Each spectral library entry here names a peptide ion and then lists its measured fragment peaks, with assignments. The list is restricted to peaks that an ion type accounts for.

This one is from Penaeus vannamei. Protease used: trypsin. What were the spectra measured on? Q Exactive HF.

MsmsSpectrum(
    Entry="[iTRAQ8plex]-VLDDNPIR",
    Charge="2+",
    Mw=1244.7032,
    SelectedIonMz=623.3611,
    ions={112.087: (11, "immonium R-NH3"), 158.093: (25, "y1-NH3+"), 175.119: (100, "y1+"), 288.203: (12, "y2+"), 368.231: (10, "y3-NH3+"), 376.290: (10, "a1+"), 385.259: (9, "y3+"), 404.276: (62, "b1+"), 482.276: (11, "y4-NH3+"), 499.299: (62, "y4+"), 517.363: (10, "b2+"), 614.322: (24, "y5+"), 632.391: (15, "b3+"), 729.351: (9, "y6+"), 747.419: (21, "b4+"), 842.438: (27, "y7+"), 861.460: (17, "b5+")}
)
Est. probability: 99%

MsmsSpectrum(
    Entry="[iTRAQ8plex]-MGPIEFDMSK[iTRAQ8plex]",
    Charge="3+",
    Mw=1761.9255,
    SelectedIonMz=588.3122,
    ions={102.055: (26, "immonium E"), 104.053: (34, "immonium M"), 305.207: (37, "whole tag"), 408.253: (11, "a1+"), 436.247: (32, "b1+"), 451.313: (100, "y1+"), 493.268: (62, "b2+"), 538.344: (56, "y2+"), 669.383: (23, "y3+"), 675.410: (15, "a4+"), 703.406: (33, "b4+"), 784.411: (15, "y4+"), 832.447: (33, "b5+"), 931.474: (6, "y5+"), 1094.541: (18, "b7+")}
)
Est. probability: 99%

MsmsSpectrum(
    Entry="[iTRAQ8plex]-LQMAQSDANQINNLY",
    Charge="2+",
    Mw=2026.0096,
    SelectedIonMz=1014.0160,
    ions={101.071: (26, "immonium Q"), 136.076: (100, "immonium Y"), 418.289: (91, "b1+"), 546.349: (74, "b2+"), 677.391: (58, "b3+"), 748.431: (57, "b4+"), 876.487: (60, "b5+"), 963.524: (21, "b6+"), 1078.549: (42, "b7+"), 1149.580: (30, "b8+"), 1263.631: (18, "b9+"), 1391.675: (16, "b10+"), 1392.681: (22, "b10+ iso1")}
)
Est. probability: 99%